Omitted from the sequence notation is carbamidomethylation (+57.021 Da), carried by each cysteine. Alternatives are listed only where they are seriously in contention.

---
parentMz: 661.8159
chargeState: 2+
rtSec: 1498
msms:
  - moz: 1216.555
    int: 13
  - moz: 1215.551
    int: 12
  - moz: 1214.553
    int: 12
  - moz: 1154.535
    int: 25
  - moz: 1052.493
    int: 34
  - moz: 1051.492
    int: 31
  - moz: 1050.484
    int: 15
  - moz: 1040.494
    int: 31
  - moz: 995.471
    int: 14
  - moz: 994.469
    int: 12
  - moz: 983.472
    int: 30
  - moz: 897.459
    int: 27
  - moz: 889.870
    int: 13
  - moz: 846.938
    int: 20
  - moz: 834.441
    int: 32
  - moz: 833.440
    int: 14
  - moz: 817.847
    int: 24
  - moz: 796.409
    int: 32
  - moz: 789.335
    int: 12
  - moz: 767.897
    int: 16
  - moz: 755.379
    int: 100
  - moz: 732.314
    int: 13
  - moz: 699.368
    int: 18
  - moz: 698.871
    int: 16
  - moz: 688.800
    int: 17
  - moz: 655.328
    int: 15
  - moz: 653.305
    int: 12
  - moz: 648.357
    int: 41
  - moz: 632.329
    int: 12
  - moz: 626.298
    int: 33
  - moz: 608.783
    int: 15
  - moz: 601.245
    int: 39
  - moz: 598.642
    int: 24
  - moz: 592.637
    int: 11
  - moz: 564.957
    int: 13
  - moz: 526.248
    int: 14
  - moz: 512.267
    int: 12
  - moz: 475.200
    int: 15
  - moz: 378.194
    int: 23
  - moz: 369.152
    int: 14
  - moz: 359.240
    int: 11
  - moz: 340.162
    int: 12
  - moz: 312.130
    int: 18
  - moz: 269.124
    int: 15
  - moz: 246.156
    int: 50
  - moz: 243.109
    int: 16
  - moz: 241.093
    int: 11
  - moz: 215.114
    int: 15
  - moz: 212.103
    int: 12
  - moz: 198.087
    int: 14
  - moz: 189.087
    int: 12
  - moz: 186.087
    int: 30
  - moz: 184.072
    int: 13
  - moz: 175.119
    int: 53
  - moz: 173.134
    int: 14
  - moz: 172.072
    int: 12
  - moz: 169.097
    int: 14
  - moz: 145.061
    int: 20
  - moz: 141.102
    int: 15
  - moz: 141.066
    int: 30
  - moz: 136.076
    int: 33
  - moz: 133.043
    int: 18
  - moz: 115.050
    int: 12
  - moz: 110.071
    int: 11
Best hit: APNGPMPGGPQGSR
ID confidence: strong, 90%
Mods: none | Formula: C54H87N19O18S | Monoisotopic mass: 1321.6197 Da | Error: -1.9 ppm | Intensity explained: 28% | Bonds covered: 6 of 13 | Source protein: Polyadenylate-binding protein (A0A0F7SJR2) | Protein's organism: Phaffia rhodozyma | Neutral mass: 1321.617 Da | Order not shown by the fragments: P5-M6, P7-S13
Fragment ions:
ion	m/z
a2	141.10
b2	169.10
y1	175.12
internal PGG	212.10
internal PNG	269.12
b4	340.16
y8++	378.19
y13++	626.30
prec-NH3++	653.31
y8	755.38
y10	983.47
y11	1040.49
y12	1154.54

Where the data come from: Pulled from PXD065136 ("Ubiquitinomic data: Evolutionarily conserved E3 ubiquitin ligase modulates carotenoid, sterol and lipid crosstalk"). This sample is of Phaffia rhodozyma origin. The study asks how the E3 ubiquitin ligase PTR1 regulates carotenoid, sterol and lipid metabolism in the astaxanthin-producing yeast Xanthophyllomyces dendrorhous. Ubiquitinated peptides from wild-type strain CBS 6938 cells were compared with those from a PTR1-disrupted mutant. Experimental condition: strain: CBS 6938; material: cells; time: 12 h culture; extract: K-ε-GG ubiquitin remnant peptide enrichment. Proteins were cut into peptides with trypsin. Spectra were recorded on Q Exactive HF-X using HCD fragmentation.